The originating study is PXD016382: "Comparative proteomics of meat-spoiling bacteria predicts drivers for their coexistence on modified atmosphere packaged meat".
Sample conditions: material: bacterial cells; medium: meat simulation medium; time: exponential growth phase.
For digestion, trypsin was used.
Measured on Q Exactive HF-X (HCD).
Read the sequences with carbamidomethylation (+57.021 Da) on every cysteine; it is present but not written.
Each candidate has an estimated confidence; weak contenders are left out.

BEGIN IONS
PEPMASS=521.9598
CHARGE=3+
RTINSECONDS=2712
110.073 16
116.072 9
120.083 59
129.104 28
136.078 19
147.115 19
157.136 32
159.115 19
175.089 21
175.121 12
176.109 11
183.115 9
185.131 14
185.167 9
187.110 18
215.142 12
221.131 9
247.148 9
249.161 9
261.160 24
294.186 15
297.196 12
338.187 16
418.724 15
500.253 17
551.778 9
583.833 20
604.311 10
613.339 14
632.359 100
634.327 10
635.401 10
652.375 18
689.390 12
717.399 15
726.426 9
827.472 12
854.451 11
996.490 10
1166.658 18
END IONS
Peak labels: y1 at 147.115; y4 at 500.253; y5 at 613.339; y6 at 726.426; y7 at 827.472; y10 at 1166.658; y10²⁺ at 583.833; y11²⁺ at 632.359; b2 at 187.110; y1-H2O at 129.104; a2 at 159.115; internal LSH at 338.187; H immonium at 110.073
Best hit: VSNPPELTLLSHEK - 99%
Chemical formula: C69H114N18O23; Error: +17.3 ppm; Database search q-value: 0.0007; Measured neutral mass: 1562.858 Da; Residues the ladder does not order: V1-S2, P5-L7, S11-E13